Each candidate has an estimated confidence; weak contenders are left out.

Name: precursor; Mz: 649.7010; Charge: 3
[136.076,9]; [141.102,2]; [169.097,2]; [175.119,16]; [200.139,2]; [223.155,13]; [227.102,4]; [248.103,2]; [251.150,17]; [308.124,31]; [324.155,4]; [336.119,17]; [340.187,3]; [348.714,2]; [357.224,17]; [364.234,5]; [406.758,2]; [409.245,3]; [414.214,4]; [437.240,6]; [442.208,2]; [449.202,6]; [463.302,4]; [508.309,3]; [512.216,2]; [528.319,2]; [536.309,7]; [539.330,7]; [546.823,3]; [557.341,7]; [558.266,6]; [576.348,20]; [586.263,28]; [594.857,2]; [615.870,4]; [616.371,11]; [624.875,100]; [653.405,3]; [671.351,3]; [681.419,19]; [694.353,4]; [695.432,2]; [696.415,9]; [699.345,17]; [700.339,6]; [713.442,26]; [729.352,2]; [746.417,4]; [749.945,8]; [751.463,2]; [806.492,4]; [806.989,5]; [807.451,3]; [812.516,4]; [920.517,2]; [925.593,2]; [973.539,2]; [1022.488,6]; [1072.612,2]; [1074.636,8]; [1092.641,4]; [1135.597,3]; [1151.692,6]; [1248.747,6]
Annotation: y11++ 624.875, a2 308.124, b4 586.263, y6 713.442, y10++ 576.348, y12++ 681.419, int. LH 251.150, y6++ 357.224, b2 336.119, b5 699.345, y1 175.119, int. LH-CO 223.155, y6-NH3 696.415, imm(Y) 136.076, y13++ 749.945, int. PPEIV 536.309, int. PATLR 539.330, a4 558.266, y11 1248.747, b8 1022.488, y10 1151.692, int. LPPE 437.240, b3 449.202, y14++ iso1 806.989, int. LHL 364.234, int. PPE 324.155, int. YLH 414.214, y14++ 806.492, y8++ 463.302, y11-H2O++ 615.870, y7 812.516, int. PE 227.102, int. PEI 340.187, a5 671.351, int. PA-CO 141.102, y7++ 406.758, y8 925.593, y6-H2O 695.432, y4-NH3 528.319, y6-NH3++ 348.714, int. PA 169.097
Possible sequences:
1. [Carbamidomethyl]-DYLHLPPEIVPATLRR, 0.70
2. something else, 0.30

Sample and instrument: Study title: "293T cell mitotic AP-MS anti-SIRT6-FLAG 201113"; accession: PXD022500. Sample species: Homo sapiens. Experimental condition: strain: HEK293T; material: cells; treatment: paclitaxel (mitotic arrest); time: mitosis; medium: DMEM with 10% fetal bovine serum; extract: anti-FLAG immunoprecipitation, in-gel digest. For digestion, trypsin was used. The measurements used Q Exactive HF as the mass spectrometer and HCD for fragmentation.